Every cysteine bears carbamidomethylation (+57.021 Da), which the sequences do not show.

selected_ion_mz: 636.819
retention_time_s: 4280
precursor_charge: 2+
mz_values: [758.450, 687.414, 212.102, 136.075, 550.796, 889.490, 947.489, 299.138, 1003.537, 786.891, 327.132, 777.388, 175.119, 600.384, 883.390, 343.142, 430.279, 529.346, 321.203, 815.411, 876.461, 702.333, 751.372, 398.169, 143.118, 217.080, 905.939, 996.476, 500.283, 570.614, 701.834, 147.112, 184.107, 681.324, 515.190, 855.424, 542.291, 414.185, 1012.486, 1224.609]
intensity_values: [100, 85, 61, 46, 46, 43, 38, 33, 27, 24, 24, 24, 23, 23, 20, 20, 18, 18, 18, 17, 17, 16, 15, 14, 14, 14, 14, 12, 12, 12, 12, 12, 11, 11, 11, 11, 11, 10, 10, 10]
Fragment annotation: 175.119 is y1 +R; 430.279 is y4 +AAI; 529.346 is y5 +V; 600.384 is y6 +A; 687.414 is y7 +S; 758.450 is y8 +A; 889.490 is y9 +M; 1003.537 is y10 +N; 550.796 is y11++ +P; 515.190 is b5; 184.107 is PN-CO internal; 212.102 is PN internal; 327.132 is DPN internal; 343.142 is PNM internal
Hits:
* GDPNMASAVAAIR (confident)
PTMs: none
Bond coverage: 9 of 12
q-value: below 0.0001
Precursor neutral mass: 1271.623 Da
Stretches of unproven order: G1-D2, A10-I12

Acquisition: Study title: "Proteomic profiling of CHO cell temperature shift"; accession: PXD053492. Organism(s): Cricetulus griseus. Conditions of this sample: strain: CHO-K1 (monoclonal antibody producing); material: cells; medium: SFM-II; treatment: temperature shift to 31 °C. Protease: trypsin. MS/MS on Orbitrap Eclipse, fragmentation by HCD.